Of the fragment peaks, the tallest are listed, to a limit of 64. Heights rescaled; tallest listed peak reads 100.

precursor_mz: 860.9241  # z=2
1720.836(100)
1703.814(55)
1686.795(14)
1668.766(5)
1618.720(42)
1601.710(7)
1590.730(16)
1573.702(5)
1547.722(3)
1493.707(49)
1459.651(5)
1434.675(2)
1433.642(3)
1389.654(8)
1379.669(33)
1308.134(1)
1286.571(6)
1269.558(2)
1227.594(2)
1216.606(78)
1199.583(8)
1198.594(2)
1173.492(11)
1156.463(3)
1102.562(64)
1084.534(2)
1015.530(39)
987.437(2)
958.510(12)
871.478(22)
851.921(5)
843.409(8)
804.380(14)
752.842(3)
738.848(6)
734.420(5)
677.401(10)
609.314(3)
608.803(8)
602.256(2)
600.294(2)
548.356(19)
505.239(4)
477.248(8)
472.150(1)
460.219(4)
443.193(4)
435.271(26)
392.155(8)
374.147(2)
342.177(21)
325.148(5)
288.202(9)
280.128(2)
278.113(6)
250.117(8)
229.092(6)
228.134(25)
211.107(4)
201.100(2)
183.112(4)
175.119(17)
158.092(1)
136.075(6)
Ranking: {"LNNYNSGSHE(cam)IFLR": "tentative, 55%", "LNNYNSGSH(cam)EIFLR": "doubtful, 20%"}
The doubt is over which residue is modified.
Neutral mass: 1719.834 Da
Fragment matches for the leading candidate:
immonium Y 136.075
y(1)-NH3 158.092
y(1) 175.119
b(2)-NH3 211.107
b(2) 228.134
internal NN 229.092
internal NY-CO 250.117
internal NY 278.113
y(2) 288.202
b(3)-NH3 325.148
b(3) 342.177
internal NNY 392.155
y(3) 435.271
a(4) 477.248
b(4) 505.239
y(4) 548.356
y(10)-NH3 2+ 600.294
b(5)-NH3 602.256
y(10) 2+ 608.803
y(5) 734.420
y(12)-NH3 2+ 738.848
y(13) 2+ 804.380
prec-H2O 2+ 851.921
y(6) 871.478
y(7) 958.510
y(8) 1015.530
y(9) 1102.562
b(10)-NH3 1156.463
b(10) 1173.492
y(10)-H2O 1198.594
y(10)-NH3 1199.583
y(10) 1216.606
b(11)-NH3 1269.558
b(11) 1286.571
y(11) 1379.669
b(12) 1433.642
y(12) 1493.707
y(13)-NH3 1590.730
prec 1720.836

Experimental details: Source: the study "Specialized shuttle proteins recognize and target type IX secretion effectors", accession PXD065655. Sample source (organism): Flavobacterium johnsoniae. Digestion protease: trypsin. MS used: Q Exactive Plus. Multiply charged fragments may be listed at their singly charged m/z, since the data were charge-deconvoluted.